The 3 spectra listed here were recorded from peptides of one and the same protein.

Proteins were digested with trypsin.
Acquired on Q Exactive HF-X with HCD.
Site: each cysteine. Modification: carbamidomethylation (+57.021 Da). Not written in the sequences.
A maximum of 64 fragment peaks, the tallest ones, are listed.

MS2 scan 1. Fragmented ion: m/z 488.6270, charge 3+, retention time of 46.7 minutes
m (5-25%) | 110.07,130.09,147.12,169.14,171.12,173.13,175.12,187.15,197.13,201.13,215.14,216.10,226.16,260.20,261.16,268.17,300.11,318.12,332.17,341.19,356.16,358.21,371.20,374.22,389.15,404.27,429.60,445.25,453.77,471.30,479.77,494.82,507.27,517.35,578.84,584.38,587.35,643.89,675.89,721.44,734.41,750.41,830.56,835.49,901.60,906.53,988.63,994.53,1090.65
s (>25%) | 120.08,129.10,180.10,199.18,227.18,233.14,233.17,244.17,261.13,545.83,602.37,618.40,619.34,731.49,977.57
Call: ILM[+15.9949]LAANHILNPK (high, 99%)
Peak identities:
199.18: a2
244.17: y2
545.83: y10^2
619.34: y11^2
129.10: y1-H2O
227.18: b2
977.57: y9
587.35: y11-CH4SO^2
471.30: y4
358.21: y3
906.53: y8
147.12: y1
584.38: y5
226.16: y2-H2O
110.07: imm. H
332.17: int M[+15.9949]LA
374.22: b3
675.89: y12^2
835.49: y7
453.77: y8^2
721.44: y6
643.89: y12-CH4SO^2
341.19: y3-NH3
1090.65: y10
445.25: y8-NH3^2
130.09: y1-NH3

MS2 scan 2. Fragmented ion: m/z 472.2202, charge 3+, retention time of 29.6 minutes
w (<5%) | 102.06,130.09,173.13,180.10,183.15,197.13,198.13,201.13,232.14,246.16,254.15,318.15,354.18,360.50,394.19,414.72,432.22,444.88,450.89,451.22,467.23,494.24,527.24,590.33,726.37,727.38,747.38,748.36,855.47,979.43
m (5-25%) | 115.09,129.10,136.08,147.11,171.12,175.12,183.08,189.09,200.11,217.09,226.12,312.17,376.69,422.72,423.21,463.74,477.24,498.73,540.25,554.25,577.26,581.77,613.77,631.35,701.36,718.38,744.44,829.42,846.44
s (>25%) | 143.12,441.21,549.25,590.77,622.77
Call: GLM[+15.9949]TDEERYER (high, 99%)
Peak identities:
143.12: a2
590.77: y9-CH4SO^2
549.25: y8^2
622.77: y9^2
441.21: y6^2
171.12: b2
175.12: y1
498.73: y7^2
376.69: y5^2
613.77: y9-H2O^2
136.08: imm. Y
540.25: y8-H2O^2
312.17: y4^2
189.09: int TD-CO
217.09: int TD
318.15: b3
102.06: imm. E
451.22: parent-CH4SO^3 13C
450.89: parent-CH4SO^3
254.15: b3-CH4SO
979.43: y7-NH3

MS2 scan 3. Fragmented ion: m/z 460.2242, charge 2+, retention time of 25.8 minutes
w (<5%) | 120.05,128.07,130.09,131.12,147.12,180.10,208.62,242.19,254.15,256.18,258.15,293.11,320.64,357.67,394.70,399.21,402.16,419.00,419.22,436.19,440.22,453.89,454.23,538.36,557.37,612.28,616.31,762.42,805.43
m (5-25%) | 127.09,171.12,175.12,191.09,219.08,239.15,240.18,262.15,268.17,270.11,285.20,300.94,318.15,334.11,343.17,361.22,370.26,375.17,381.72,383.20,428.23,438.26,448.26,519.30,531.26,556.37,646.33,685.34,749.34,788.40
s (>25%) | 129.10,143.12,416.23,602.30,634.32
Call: GLM[+15.9949]ADPSGR (high, 99%)
Peak identities:
416.23: y4
143.12: a2
602.30: y6
343.17: y7-CH4SO^2
171.12: b2
749.34: y7
531.26: y5
685.34: y7-CH4SO
375.17: y7^2
318.15: b3
428.23: parent-CH4SO^2
334.11: int M[+15.9949]AD
175.12: y1
254.15: b3-CH4SO
399.21: y4-NH3
440.22: b5-CH4SO
208.62: y4^2

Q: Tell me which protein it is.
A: DNA-directed RNA polymerase subunit beta' (rpoC, P77839, Brochothrix thermosphacta).

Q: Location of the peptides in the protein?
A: ILMLAANHILNPK (471-483), GLMTDEERYER (690-700), GLMADPSGR (749-757).

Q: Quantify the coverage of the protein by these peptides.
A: The peptides cover 33 of the 1053 residues, i.e. 3%.